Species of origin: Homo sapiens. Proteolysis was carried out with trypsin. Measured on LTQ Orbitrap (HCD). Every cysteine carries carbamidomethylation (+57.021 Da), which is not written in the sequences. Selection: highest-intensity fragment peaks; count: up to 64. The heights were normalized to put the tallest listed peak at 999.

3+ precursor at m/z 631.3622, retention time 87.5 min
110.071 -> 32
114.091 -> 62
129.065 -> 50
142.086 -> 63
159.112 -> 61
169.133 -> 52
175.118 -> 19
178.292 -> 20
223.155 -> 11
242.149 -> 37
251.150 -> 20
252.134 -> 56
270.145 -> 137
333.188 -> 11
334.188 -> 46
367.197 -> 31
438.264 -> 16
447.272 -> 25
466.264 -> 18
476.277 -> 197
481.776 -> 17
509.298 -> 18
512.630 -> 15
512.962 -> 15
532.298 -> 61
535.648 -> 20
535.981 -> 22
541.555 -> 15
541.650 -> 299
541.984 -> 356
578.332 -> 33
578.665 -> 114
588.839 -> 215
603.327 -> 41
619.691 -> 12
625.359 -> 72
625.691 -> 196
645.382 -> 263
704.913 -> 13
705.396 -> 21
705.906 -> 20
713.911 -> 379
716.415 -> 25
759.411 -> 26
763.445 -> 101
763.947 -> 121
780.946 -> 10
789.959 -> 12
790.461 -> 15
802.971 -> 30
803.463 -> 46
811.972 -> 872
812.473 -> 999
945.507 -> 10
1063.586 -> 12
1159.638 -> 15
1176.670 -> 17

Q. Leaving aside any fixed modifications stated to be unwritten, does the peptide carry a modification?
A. Reportable modification: yes; formylation on the N-terminus.

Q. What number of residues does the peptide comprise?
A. 17 residues.

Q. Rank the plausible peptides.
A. [Formyl]-IQPVHILTSVSSLRGTR
Probability: 85%

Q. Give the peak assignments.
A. {"110.071": "imm(H)", "114.091": "a1", "142.086": "b1", "175.118": "y1", "223.155": "HI-CO internal", "242.149": "a2", "251.150": "HI internal", "252.134": "b2-H2O", "270.145": "b2", "333.188": "y3", "334.188": "PVH internal", "367.197": "b3", "447.272": "PVHI internal", "466.264": "b4", "481.776": "y9 2+", "509.298": "y14 3+", "532.298": "y10 2+", "541.650": "y15 3+", "541.984": "y15 3+ isotope", "588.839": "y11 2+", "603.327": "b5", "625.359": "prec-H2O 3+", "625.691": "prec-NH3 3+", "645.382": "y12 2+", "704.913": "y13-H2O 2+", "705.396": "y13-NH3 2+", "713.911": "y13 2+", "716.415": "b6", "759.411": "y7-NH3", "763.445": "y14 2+", "763.947": "y14 2+ isotope", "802.971": "y15-H2O 2+", "803.463": "y15-NH3 2+", "811.972": "y15 2+", "812.473": "b7-NH3", "945.507": "y9-NH3", "1063.586": "y10", "1159.638": "y11-NH3", "1176.670": "y11"}